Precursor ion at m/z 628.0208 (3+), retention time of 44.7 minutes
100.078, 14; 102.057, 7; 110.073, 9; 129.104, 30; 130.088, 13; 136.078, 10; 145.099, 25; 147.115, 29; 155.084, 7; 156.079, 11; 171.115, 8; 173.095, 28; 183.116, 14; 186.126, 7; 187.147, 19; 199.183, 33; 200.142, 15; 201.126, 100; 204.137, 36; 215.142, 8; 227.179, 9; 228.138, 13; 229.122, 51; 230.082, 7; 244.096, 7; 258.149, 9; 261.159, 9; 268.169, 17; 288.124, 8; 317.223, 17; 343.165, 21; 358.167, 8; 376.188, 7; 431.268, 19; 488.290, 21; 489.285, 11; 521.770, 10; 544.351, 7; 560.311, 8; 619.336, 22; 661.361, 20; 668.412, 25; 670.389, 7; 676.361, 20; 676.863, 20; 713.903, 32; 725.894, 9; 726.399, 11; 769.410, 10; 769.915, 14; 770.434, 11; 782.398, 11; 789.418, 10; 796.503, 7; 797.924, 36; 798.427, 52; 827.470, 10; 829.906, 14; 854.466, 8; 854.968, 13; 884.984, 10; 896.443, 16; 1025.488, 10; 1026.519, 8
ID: LDNISAELTEKPPVVEK
Probability: 90%
Competing matches: none in contention
PTMs: none | Elemental formula: C83H140N20O29 | Calculated mass: 1881.0095 Da | Mass error: +16.5 ppm | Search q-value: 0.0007 | Precursor neutral mass: 1881.041 Da | Order not shown by the fragments: A6-E10, P12-E16
Explained peaks:
mz,ion
201.13,a2
229.12,b2
713.90,y13++
129.10,y1-H2O
147.12,y1
668.41,y6
343.17,b3
130.09,y1-NH3
827.47,y15++
884.98,y16++
258.15,y2-H2O
288.12,internal-SAE
796.50,y7
670.39,y12++
102.06,imm E
Apparently also in the isolation window: DLENYMGNAVK, charge 2, m/z 627.30; its peaks: y3 317.22, b3 358.17, y4 431.27, y5 488.29, y6 619.34, y7 782.40, y8 896.44, y9 1025.49

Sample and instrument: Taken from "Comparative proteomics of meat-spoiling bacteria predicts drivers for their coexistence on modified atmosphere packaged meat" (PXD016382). Experimental condition: material: bacterial cells; medium: meat simulation medium; time: exponential growth phase. Proteins were digested with trypsin. MS2 spectra: HCD, acquired on Q Exactive HF-X.